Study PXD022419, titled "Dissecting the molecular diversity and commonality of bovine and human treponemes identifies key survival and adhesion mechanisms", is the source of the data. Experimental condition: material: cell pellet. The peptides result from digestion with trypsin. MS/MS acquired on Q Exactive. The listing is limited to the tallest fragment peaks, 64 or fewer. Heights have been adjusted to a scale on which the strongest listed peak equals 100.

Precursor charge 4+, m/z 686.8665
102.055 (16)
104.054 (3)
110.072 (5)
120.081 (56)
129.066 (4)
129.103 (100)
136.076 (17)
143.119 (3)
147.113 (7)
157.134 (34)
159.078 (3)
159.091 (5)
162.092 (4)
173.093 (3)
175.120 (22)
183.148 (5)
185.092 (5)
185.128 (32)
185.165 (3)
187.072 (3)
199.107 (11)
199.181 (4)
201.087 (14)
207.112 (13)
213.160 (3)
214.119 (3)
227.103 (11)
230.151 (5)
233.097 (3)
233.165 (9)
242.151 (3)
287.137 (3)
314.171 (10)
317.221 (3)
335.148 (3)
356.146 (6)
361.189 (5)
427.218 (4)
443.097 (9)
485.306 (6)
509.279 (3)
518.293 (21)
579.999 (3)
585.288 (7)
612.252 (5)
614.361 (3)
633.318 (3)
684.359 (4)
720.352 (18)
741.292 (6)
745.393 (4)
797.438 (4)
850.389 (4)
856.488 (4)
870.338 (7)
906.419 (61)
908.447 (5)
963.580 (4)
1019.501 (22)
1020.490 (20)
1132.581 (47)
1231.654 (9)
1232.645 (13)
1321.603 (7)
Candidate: IAEMSGIKVPEETKVLIGESDTLER
Posterior probability: 90%
Modified residues: none
Molecular formula: C118H202N30O42S
Theoretical neutral mass: 2743.4314 Da
Matched intensity: 43%
Bond coverage: 10 of 24
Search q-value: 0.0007
From protein: Aldehyde-alcohol dehydrogenase (adhE, A0A0B7H3C5)
Location: 304-328
Residues the ladder does not order: I1-A2, M4-K14, G18-E19, T22-E24
Fragment ions: 102.055 is E immonium; 104.054 is M immonium; 157.134 is a2; 175.120 is y1; 185.128 is b2; 287.137 is y2-17; 314.171 is b3; 356.146 is internal-PEE; 518.293 is y4; 585.288 is internal-PEETK; 633.318 is y5; 684.359 is internal-PEETKV; 720.352 is y6; 906.419 is y8; 1019.501 is y9; 1132.581 is y10; 1231.654 is y11